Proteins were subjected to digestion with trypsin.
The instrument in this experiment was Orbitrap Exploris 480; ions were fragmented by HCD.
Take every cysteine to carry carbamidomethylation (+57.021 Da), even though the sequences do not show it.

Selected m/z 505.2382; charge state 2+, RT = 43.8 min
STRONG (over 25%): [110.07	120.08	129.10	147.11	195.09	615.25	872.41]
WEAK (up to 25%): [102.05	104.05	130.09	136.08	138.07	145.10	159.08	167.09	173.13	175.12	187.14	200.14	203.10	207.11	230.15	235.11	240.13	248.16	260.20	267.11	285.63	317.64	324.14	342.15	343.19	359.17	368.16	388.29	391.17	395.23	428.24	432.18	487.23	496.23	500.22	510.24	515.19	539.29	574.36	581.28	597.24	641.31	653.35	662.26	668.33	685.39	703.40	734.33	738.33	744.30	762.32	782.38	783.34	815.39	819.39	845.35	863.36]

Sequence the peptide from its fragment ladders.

The precursor ion at m/z 505.2382 carries charge 2+, so its neutral mass is 1008.462 Da.

Here is the y series, read from the C-terminus and starting from water plus a proton (19.018):
y1 147.11: +128.09 = K
y2 248.16: +101.05 = T
y3 395.23: +147.07 = F
y 668.33: +273.10 = a gap that may be C(+57.02) + L/I, or S + W (this step gives no order)
y 815.39: +147.06 = F
y 872.41: +57.02 = G
Remaining mass between the last y ion and MH+: 137.06 = H

The b ladder begins at 1.007 (a proton) and is read from the N-terminus:
b2 195.09: +194.08 = a gap that may be G + H (this step gives no order)
b3 342.15: +147.06 = F
b5 500.22: +158.07 = a gap that may be A + S, or G + T (this step gives no order)
b6 615.25: +115.03 = D
b7 762.32: +147.07 = F
b8 863.36: +101.04 = T
Difference between MH+ less water and the last b ion: 128.10 = K

From these steps alone: HGF[158.07]DFTK.

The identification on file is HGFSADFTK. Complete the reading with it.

158.07 Da is SA, whose residues add up to 158.069.
Peptide mass: 1008.466 Da (calculated).

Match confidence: 99%
Peak annotations:
y1	147.11
y2	248.16
y3	395.23
y6	668.33
y7	815.39
y8	872.41
b2	195.09
b3	342.15
b5	500.22
b6	615.25
b7	762.32
b8	863.36
y1-H2O	129.10
y1-NH3	130.09
y2-H2O	230.15
b3-H2O	324.14
b6-H2O	597.24
a2	167.09
a7	734.33
p-H2O++	496.23
SA internal	159.08
FS-CO internal	207.11
FS internal	235.11
imm H	110.07
imm F	120.08
Probably mixed in: TEHM[+15.9949]FFEGEKIK [z=3] - y2 260.20, b3 368.16, y3 388.29, b4 515.19, y5 574.36, b5 662.26, y6 703.40